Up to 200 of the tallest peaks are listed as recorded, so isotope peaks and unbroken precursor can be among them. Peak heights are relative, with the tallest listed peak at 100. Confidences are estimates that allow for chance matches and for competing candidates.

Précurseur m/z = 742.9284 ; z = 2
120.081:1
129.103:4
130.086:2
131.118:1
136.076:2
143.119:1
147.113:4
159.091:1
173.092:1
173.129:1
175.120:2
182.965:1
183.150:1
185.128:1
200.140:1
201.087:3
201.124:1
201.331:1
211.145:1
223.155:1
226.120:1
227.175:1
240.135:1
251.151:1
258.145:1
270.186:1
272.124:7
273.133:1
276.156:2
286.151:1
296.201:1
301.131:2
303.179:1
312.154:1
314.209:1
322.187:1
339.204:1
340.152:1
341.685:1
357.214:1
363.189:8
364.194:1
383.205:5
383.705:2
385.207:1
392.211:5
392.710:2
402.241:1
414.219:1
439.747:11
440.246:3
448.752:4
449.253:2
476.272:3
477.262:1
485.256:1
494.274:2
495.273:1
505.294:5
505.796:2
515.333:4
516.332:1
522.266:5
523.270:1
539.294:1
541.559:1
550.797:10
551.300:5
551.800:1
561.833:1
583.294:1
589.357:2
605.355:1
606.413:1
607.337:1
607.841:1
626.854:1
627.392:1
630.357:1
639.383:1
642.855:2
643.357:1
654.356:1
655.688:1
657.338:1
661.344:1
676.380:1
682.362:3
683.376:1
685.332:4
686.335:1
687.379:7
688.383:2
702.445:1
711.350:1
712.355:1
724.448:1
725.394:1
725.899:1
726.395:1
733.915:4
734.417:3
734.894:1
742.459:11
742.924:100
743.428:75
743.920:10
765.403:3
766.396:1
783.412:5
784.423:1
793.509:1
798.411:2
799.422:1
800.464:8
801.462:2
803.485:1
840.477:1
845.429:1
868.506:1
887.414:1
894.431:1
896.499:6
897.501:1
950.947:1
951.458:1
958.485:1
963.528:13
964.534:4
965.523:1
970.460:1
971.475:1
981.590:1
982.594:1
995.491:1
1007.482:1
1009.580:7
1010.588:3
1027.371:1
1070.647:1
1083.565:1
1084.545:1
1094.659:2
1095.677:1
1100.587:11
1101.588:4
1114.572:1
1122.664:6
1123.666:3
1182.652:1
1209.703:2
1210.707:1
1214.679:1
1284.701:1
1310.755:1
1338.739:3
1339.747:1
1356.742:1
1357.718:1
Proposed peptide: not identified
Observed mass: 1483.842 Da

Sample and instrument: The sample was prepared from Homo sapiens. Sample conditions: strain: HEK293A; material: cell lysate immunoprecipitate; extract: S-protein agarose pull-down, SDS-PAGE gel slices, trypsin digest. Peptides were produced with trypsin as the protease. Instrument = LTQ Orbitrap Elite; fragmentation = HCD.